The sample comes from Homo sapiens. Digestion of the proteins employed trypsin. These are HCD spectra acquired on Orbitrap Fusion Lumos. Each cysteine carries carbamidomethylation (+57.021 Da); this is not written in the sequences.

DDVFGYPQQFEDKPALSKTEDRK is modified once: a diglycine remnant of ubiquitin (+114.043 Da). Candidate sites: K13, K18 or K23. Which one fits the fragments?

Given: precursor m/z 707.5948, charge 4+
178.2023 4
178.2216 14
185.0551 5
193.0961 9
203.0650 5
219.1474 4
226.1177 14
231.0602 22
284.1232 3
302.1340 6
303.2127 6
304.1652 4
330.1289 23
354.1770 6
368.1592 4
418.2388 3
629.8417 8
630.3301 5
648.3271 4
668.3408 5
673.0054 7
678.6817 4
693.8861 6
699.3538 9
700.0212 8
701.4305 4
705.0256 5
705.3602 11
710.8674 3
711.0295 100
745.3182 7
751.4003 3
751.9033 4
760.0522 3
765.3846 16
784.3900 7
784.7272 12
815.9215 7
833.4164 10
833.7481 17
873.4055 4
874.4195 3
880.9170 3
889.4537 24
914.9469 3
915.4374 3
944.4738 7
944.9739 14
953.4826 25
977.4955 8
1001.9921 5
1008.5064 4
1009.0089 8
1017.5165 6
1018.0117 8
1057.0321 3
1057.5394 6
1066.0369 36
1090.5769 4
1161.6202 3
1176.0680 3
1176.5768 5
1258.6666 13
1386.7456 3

site: K18 | peptide: DDVFGYPQQFEDKPALSK(gg)TEDRK. Putting the modification on K18 matches y10^2 at 629.8417, y7 at 977.4955 and y10 at 1258.6666; putting it on K13 does not. There is a fit between y2 at 303.2127, y3 at 418.2388 and y5 at 648.3271 and K18, and none between y2 at 303.2127, y3 at 418.2388 and y5 at 648.3271 and K23.

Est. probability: 99%
Fragment annotation: y17^3 = 711.0295, y17^2 = 1066.0369, y15^2 = 953.4826, y14^2 = 889.4537, b3 = 330.1289, b2 = 231.0602, y20^3 13C = 833.7481, y18^3 = 765.3846, int PQ = 226.1177, y15-17^2 = 944.9739, y10 = 1258.6666, y19^3 13C = 784.7272, y20^3 = 833.4164, y16^2 13C = 1018.0117, y10^2 = 629.8417, y7 = 977.4955, y16-17^2 = 1009.0089, y15-18^2 = 944.4738, y13^2 = 815.9215, y19^3 = 784.3900, a3 = 302.1340, y17-18^2 13C = 1057.5394, y16^2 = 1017.5165, y2 = 303.2127, y11^2 = 693.8861, int PQQ = 354.1770, a2 = 203.0650, y19^2 13C = 1176.5768, y12^2 13C = 751.9033, int FGY = 368.1592, y16^3 = 678.6817, y8 = 1090.5769, y16-18^2 = 1008.5064, int VFG = 304.1652, y5 = 648.3271, y3 = 418.2388, y12^2 = 751.4003, y17-18^2 = 1057.0321, y19^2 = 1176.0680, y9 = 1161.6202